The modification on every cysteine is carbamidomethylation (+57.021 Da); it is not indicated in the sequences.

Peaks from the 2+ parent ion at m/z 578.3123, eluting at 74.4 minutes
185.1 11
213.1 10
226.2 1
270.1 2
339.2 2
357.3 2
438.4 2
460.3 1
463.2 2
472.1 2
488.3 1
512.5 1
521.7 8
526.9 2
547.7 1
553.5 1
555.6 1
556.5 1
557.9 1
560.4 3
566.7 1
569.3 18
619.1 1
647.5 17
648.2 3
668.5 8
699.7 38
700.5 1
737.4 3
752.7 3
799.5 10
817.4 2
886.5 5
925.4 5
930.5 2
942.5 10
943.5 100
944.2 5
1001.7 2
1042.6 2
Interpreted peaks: 943.5: y9; 569.3: precursor-H2O^2; 185.1: a2; 799.5: y7; 213.1: b2; 668.5: y6; 521.7: y10^2; 925.4: y9-H2O; 886.5: y8; 930.5: b9; 1042.6: y10; 817.4: b8; 472.1: y9^2; 438.4: y4; 488.3: b5; 226.2: y2
Sequence: LVGSMDDVIAK[Label:13C(6)15N(2)]
Conf.: high
Other candidates: nothing close
PTMs: a heavy SILAC label on K11
Elemental formula: C43[13C]6H86N10[15N]2O17S
Theoretical neutral mass: 1154.6097 Da
Precursor error: +0.3 ppm
Bond coverage: 8 of 10
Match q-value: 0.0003
From protein: ATP synthase subunit beta (atpD, A6QIU7)
Position in protein: 452-462
Taxon: Staphylococcus aureus
Neutral mass: 1154.610 Da
Stretches of unproven order: A10-K11

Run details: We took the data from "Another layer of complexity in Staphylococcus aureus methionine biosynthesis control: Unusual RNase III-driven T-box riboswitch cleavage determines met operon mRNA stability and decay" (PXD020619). The sample is from Staphylococcus aureus subsp. aureus str. Newman. The peptides come from proteins digested with trypsin. Peptides were fragmented with CID. Expect fragment mass errors of up to 0.5 m/z.